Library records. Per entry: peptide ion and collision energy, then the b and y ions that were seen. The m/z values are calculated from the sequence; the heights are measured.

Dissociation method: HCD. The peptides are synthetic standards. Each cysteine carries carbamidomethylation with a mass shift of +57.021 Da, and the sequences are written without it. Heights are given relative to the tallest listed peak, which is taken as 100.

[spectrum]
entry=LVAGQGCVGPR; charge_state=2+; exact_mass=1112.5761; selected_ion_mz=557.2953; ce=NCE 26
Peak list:
(213.160, 42) = b2
(272.172, 3) = y2
(284.197, 9) = b3
(329.193, 11) = y3
(341.218, 2) = b4
(387.190, 4) = y7(2+)
(415.701, 4) = y8(2+)
(428.262, 3) = y4
(451.219, 29) = y9(2+)
(469.277, 3) = b5
(500.753, 7) = y10(2+)
(588.292, 4) = y5
(645.314, 28) = y6
(773.372, 9) = y7
(785.397, 2) = b8
(830.394, 33) = y8
(901.431, 100) = y9
(1000.499, 3) = y10

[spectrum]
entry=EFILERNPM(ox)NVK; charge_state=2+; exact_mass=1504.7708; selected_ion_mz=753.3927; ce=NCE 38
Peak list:
(147.113, 39) = y1
(246.181, 22) = y2
(277.118, 100) = b2
(360.224, 13) = y3
(390.202, 23) = b3
(451.740, 2) = b7(2+)
(503.286, 2) = b4
(558.795, 1) = y9(2+)
(604.312, 3) = y5
(615.337, 2) = y10(2+)
(788.430, 19) = b6
(902.473, 42) = b7
(999.526, 2) = b8
(1003.499, 5) = y8
(1116.583, 7) = y9
(1146.561, 4) = b9
(1229.667, 2) = y10
(1260.604, 6) = b10

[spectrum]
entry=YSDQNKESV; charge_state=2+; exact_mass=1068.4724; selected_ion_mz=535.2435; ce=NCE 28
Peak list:
(118.086, 31) = y1
(205.118, 57) = y2
(251.103, 64) = b2
(334.161, 3) = y3
(366.130, 11) = b3
(410.196, 4) = y7(2+)
(433.188, 11) = b7(2+)
(453.712, 5) = y8(2+)
(462.256, 18) = y4
(476.704, 27) = b8(2+)
(494.188, 7) = b4
(576.299, 31) = y5
(608.231, 8) = b5
(704.357, 20) = y6
(736.326, 9) = b6
(819.384, 98) = y7
(865.369, 40) = b7
(906.416, 100) = y8
(952.401, 32) = b8

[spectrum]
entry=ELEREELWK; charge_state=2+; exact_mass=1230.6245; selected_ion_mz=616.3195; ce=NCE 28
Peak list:
(147.113, 62) = y1
(243.134, 4) = b2
(333.192, 51) = y2
(372.177, 1) = b3
(393.685, 2) = b6(2+)
(430.735, 9) = y6(2+)
(446.276, 17) = y3
(450.227, 2) = b7(2+)
(495.256, 3) = y7(2+)
(528.278, 4) = b4
(543.267, 8) = b8(2+)
(551.798, 26) = y8(2+)
(575.319, 7) = y4
(657.320, 9) = b5
(704.361, 4) = y5
(786.363, 43) = b6
(860.462, 4) = y6
(899.447, 100) = b7
(989.505, 6) = y7
(1085.526, 73) = b8

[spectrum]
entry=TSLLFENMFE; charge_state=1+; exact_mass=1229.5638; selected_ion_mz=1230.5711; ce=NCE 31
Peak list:
(189.087, 23) = b2
(295.129, 57) = y2
(302.171, 100) = b3
(415.255, 75) = b4
(562.324, 36) = b5
(691.366, 21) = b6
(805.409, 16) = b7
(936.450, 57) = b8

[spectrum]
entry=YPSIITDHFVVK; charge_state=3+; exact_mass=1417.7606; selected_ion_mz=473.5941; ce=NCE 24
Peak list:
(147.113, 6) = y1
(173.128, 6) = y3(2+)
(246.181, 3) = y2
(261.123, 14) = b2
(315.192, 5) = y5(2+)
(345.250, 2) = y3
(348.155, 4) = b3
(423.229, 5) = y7(2+)
(461.239, 4) = b4
(464.232, 4) = b8(2+)
(479.771, 27) = y8(2+)
(492.318, 5) = y4
(536.313, 9) = y9(2+)
(537.766, 4) = b9(2+)
(574.324, 1) = b5
(579.830, 55) = y10(2+)
(587.301, 7) = b10(2+)
(628.356, 100) = y11(2+)
(636.835, 2) = b11(2+)
(744.404, 4) = y6
(790.398, 2) = b7
(845.452, 10) = y7
(927.457, 1) = b8
(958.536, 7) = y8
(1071.620, 1) = y9

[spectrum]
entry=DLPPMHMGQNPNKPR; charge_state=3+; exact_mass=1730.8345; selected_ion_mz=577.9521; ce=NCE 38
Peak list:
(175.119, 41) = y1
(229.118, 18) = b2
(272.172, 54) = y2
(306.185, 48) = y5(2+)
(400.267, 19) = y3
(455.746, 8) = y8(2+)
(514.310, 31) = y4
(521.267, 15) = y9(2+)
(589.796, 59) = y10(2+)
(611.362, 84) = y5
(655.316, 21) = y11(2+)
(703.843, 69) = y12(2+)
(725.405, 30) = y6
(752.369, 100) = y13(2+)
(910.485, 67) = y8
(1041.526, 48) = y9
(1178.585, 15) = y10
(1309.625, 10) = y11
(1406.678, 6) = y12

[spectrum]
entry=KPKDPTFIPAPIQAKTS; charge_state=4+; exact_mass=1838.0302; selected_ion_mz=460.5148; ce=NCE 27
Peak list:
(106.050, 1) = y1
(207.098, 2) = y2
(267.648, 2) = y5(2+)
(335.193, 5) = y3
(372.716, 16) = y7(2+)
(406.230, 11) = y4
(407.727, 3) = b7(2+)
(408.235, 1) = y8(2+)
(456.761, 4) = y9(2+)
(464.269, 25) = b8(2+)
(512.795, 13) = b9(2+)
(513.303, 8) = y10(2+)
(534.288, 32) = y5
(548.313, 100) = b10(2+)
(596.840, 7) = b11(2+)
(647.372, 6) = y6
(653.382, 2) = b12(2+)
(744.425, 4) = y7
(814.446, 3) = b7
(815.462, 2) = y8
(927.530, 6) = b8

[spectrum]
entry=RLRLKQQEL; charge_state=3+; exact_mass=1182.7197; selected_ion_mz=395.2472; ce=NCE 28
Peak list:
(132.102, 37) = y1
(213.650, 5) = b3(2+)
(261.145, 1) = y2
(270.192, 4) = b2
(334.240, 11) = b5(2+)
(398.269, 35) = b6(2+)
(426.294, 2) = b3
(462.299, 90) = b7(2+)
(526.820, 100) = b8(2+)
(539.378, 2) = b4

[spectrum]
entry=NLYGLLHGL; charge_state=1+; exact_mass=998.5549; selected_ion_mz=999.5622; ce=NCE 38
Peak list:
(228.134, 51) = b2
(326.182, 100) = y3
(391.198, 33) = b3
(439.266, 7) = y4
(448.219, 40) = b4
(561.303, 15) = b5
(609.372, 4) = y6
(674.387, 4) = b6

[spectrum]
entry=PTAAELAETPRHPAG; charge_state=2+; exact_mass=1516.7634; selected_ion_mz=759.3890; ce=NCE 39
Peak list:
(199.108, 56) = b2
(244.129, 63) = y3
(270.145, 70) = b3
(341.182, 54) = b4
(381.188, 23) = y4
(470.225, 32) = b5
(537.289, 6) = y5
(583.309, 8) = b6
(634.342, 57) = y6
(735.390, 47) = y7
(864.432, 40) = y8
(935.469, 100) = y9
(1048.553, 81) = y10
(1177.596, 44) = y11
(1248.633, 34) = y12
(1319.670, 33) = y13
(1420.718, 12) = y14